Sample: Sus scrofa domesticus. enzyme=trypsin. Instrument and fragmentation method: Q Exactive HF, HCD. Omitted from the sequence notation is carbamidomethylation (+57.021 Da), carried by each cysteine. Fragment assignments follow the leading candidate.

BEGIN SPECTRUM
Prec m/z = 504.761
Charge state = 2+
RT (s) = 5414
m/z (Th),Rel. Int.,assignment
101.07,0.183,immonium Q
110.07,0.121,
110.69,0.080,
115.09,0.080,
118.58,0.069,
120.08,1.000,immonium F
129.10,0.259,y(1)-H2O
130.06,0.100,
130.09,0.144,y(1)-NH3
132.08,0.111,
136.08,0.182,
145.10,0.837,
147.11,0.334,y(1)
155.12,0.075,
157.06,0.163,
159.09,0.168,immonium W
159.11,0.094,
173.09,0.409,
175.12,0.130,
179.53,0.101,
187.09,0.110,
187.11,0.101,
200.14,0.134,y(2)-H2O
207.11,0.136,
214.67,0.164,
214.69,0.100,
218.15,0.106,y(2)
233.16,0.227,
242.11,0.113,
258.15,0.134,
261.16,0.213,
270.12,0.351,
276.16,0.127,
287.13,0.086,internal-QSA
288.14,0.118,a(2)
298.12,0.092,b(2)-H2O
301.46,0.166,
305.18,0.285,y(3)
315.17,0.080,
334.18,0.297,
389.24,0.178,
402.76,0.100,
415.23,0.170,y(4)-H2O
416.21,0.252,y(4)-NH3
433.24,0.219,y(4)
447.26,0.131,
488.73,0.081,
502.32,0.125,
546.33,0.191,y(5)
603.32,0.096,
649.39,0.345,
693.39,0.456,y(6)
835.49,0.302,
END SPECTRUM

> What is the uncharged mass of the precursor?
1007.507 Da, where the mass equals 2 times (m/z − 1.00728).

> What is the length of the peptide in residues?
Its length is 8 residues.

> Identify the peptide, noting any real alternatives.
EWFLQSAK [near certain]

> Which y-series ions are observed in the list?
y1, y2, y3, y4, y5 and y6.

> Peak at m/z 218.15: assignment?
The signal at m/z 218.15 corresponds to y(2), namely the last 2 residues (AK), charge 1+.

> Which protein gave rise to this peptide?
Glucose-6-phosphate isomerase (GPI, P08059), residues 227 to 234 (shared; other genes: 1).

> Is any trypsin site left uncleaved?
No site was missed.